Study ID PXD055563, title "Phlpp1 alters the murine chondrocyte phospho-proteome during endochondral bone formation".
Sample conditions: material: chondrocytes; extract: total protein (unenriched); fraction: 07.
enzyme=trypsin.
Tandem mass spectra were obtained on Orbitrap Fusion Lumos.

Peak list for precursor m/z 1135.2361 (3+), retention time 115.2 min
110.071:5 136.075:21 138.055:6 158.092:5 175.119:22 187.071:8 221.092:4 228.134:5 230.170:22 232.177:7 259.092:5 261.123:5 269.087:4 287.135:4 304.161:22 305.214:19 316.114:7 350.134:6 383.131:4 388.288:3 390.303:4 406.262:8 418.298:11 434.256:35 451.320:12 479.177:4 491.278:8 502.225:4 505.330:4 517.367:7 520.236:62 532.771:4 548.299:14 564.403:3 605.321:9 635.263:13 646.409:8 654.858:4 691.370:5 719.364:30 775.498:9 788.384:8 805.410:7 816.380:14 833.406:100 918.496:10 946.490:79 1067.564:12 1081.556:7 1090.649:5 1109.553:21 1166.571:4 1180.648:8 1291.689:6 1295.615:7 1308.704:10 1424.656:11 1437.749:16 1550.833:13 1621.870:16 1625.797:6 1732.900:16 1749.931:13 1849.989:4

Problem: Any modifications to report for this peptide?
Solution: Yes. To be listed: a TMTpro tag on the N-terminus and a TMTpro tag on K20.

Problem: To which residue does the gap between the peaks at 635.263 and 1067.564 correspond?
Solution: A difference of 432.301 is observed; it matches lysine (K) with a TMTpro tag, residue mass 432.302.

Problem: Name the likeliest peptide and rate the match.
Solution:
#1 (+304.21)-EGGGNNLYGEEMVQALEQLK(+304.21)DSEER | firm, 99%

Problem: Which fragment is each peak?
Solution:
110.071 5 n/a
136.075 21 immonium Y
138.055 6 n/a
158.092 5 y1-NH3
175.119 22 y1
187.071 8 internal GE
221.092 4 internal YG
228.134 5 internal NL
230.170 22 n/a
232.177 7 n/a
259.092 5 internal EE
261.123 5 n/a
269.087 4 n/a
287.135 4 y2-NH3
304.161 22 y2
305.214 19 cleaved tag
316.114 7 internal GEE
350.134 6 internal YGE
383.131 4 n/a
388.288 3 n/a
390.303 4 n/a
406.262 8 a1
418.298 11 n/a
434.256 35 b1
451.320 12 n/a
479.177 4 internal YGEE
491.278 8 b2
502.225 4 y4-H2O
505.330 4 n/a
517.367 7 n/a
520.236 62 y4
532.771 4 n/a
548.299 14 b3
564.403 3 n/a
605.321 9 b4
635.263 13 y5
646.409 8 n/a
654.858 4 y8(2+)
691.370 5 a5
719.364 30 b5
775.498 9 n/a
788.384 8 n/a
805.410 7 a6
816.380 14 b6-NH3
833.406 100 b6
918.496 10 a7
946.490 79 b7
1067.564 12 y6
1081.556 7 a8
1090.649 5 n/a
1109.553 21 b8
1166.571 4 b9
1180.648 8 y7
1291.689 6 y8-NH3
1295.615 7 b10
1308.704 10 y8
1424.656 11 b11
1437.749 16 y9
1550.833 13 y10
1621.870 16 y11
1625.797 6 n/a
1732.900 16 y12-NH3
1749.931 13 y12
1849.989 4 n/a